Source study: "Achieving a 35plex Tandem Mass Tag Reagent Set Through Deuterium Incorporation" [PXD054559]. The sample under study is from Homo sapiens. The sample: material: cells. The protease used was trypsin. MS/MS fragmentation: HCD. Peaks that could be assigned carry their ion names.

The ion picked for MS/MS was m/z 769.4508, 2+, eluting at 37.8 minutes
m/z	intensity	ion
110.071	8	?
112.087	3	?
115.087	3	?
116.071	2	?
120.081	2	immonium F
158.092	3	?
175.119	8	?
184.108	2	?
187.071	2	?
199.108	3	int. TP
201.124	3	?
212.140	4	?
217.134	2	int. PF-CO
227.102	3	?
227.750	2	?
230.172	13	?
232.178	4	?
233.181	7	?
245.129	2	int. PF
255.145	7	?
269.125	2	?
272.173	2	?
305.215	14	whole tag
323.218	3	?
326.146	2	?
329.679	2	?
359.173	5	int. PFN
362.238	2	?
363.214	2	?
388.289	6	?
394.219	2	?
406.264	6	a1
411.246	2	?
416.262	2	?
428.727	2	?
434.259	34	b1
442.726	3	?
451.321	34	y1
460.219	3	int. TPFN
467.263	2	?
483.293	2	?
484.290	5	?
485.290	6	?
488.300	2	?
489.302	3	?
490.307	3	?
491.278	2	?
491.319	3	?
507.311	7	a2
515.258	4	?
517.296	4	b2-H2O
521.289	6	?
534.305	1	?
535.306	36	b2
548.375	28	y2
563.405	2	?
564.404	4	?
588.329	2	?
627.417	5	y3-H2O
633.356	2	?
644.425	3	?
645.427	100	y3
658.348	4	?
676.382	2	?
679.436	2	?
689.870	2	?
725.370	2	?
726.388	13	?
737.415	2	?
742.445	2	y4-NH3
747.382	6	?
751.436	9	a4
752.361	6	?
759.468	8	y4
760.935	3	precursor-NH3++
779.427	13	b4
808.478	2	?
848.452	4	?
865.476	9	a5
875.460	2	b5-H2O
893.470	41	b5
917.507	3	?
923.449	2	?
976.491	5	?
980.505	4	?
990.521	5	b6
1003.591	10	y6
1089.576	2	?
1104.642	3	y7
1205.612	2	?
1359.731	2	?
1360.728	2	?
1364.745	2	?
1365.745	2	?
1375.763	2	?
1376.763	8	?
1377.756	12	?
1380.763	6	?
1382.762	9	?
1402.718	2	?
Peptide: [+304.2071]-ETPFNPPK[+304.2071]
ID confidence: 99%
Formula: C59[13C]14H114N12[15N]4O19; Calculated monoisotopic mass: 1536.8797 Da; Mass error: +4.8 ppm; Cleavages seen: 6 of 7; Taxon: Homo sapiens; Measured neutral mass: 1536.887 Da; Residues the ladder does not order: P3-F4